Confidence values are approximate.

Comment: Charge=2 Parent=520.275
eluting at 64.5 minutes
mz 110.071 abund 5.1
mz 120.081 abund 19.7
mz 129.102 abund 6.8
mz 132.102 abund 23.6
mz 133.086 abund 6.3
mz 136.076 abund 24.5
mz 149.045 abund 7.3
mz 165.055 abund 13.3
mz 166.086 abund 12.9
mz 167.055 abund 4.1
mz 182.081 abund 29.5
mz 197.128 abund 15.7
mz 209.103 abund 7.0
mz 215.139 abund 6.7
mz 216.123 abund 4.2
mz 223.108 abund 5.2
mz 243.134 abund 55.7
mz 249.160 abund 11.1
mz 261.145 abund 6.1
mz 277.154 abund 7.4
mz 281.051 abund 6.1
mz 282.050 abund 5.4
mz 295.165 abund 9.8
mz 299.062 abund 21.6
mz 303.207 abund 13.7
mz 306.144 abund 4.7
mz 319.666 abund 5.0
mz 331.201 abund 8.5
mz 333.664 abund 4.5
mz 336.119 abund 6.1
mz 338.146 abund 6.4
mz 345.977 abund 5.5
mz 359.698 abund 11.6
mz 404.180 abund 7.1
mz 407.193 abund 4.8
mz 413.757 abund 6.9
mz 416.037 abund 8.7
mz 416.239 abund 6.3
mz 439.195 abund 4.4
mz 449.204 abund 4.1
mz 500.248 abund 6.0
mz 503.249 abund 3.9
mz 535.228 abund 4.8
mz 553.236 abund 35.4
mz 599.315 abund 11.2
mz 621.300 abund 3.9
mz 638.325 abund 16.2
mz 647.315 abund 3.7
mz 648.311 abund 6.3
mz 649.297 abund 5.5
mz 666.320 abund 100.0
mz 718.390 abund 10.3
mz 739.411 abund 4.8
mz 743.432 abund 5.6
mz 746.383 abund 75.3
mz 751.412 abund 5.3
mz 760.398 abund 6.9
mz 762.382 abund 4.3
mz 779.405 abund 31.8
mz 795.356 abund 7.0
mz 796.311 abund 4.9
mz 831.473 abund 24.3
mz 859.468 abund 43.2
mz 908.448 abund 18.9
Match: AHETNILEI
Estimated probability: 99%
Lower-ranked matches: none
Modified residues: none; Elemental formula: C45H74N12O16; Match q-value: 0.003; Taxon: Homo sapiens; Observed mass: 1038.535 Da
Assignments:
| m/z | ion |
|---|---|
| 110.071 | immonium H |
| 132.102 | y_1 |
| 209.103 | b_2 |
| 243.134 | y_2-H2O |
| 261.145 | y_2 |
| 333.664 | b_6++ |
| 338.146 | b_3 |
| 439.195 | b_4 |
| 535.228 | b_5-H2O |
| 553.236 | b_5 |
| 638.325 | a_6 |
| 648.311 | b_6-H2O |
| 649.297 | b_6-NH3 |
| 666.320 | b_6 |
| 751.412 | a_7 |
| 762.382 | b_7-NH3 |
| 779.405 | b_7 |
| 908.448 | b_8 |

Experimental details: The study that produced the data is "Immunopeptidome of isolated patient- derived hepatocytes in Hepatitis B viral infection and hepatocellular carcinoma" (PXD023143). The sample material stems from Homo sapiens. The workflow contained no protease digestion step. Setup: Orbitrap Fusion Lumos, HCD.